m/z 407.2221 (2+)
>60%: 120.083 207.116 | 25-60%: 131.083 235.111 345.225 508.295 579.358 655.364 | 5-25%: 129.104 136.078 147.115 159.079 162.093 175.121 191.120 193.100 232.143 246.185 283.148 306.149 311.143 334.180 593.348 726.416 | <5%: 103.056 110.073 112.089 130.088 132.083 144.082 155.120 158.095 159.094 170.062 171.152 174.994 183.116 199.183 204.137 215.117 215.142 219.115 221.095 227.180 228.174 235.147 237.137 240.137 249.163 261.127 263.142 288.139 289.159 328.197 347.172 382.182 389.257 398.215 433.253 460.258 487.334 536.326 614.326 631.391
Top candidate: SAFYIGR
How sure: confident
Molecular formula: C38H56N10O10
Calculated mass: 812.4181 Da
Precursor mass error: +14.2 ppm
Intensity explained: 52%
Cleavages seen: 5 of 6
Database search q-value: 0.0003
Measured neutral mass: 812.430 Da
Fragment matches: {"112.089": "imm. R-NH3", "120.083": "imm. F", "131.083": "a2", "136.078": "imm. Y", "158.095": "y1-NH3", "159.079": "b2", "175.121": "y1", "191.120": "internal AF-CO", "215.117": "y2-NH3", "219.115": "internal AF", "232.143": "y2", "283.148": "internal FY-CO", "288.139": "b3-H2O", "306.149": "b3", "311.143": "internal FY", "334.180": "internal YIG", "345.225": "y3", "382.182": "internal AFY", "398.215": "precursor-H2O^2", "508.295": "y4", "655.364": "y5"}

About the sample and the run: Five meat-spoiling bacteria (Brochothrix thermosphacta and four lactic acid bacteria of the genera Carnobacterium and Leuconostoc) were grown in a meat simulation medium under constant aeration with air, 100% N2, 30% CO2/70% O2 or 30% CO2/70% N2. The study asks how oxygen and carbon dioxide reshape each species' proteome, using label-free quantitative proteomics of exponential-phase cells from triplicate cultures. The sample: material: bacterial cells; medium: meat simulation medium; time: exponential growth phase. Digestion enzyme: trypsin. Peptides were fragmented with HCD and the spectra were recorded on Q Exactive HF-X.